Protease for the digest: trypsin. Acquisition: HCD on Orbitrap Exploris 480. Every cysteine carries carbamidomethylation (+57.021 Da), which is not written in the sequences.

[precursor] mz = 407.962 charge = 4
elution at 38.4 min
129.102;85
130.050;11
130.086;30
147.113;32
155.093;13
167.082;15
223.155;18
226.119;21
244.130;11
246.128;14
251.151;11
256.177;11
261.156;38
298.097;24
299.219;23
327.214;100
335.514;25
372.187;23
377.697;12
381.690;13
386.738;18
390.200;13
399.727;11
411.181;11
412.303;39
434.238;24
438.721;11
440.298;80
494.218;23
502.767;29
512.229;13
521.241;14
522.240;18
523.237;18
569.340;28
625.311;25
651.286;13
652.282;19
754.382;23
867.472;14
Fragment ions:
  129.102 y1-H2O
  147.113 y1
  130.086 y1-NH3
  502.767 y8 2+
  335.514 y8 3+
  625.311 b5
  434.238 y7 2+
  298.097 b2
  494.218 b4-H2O
  754.382 y6
  867.472 y7
  512.229 b4
  381.690 b6 2+
  377.697 y6 2+
  411.181 b3
Candidate sequences:
- HCLTLHIYRNSSK (0.99)
PTMs: only the fixed ones
Molecular formula: C70H113N23O20S
Monoisotopic mass: 1627.8253 Da
Intensity explained: 39%
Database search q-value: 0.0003
Specificity: one end was not made by the enzyme
Order taken from the database: H1-C2, Y8-S12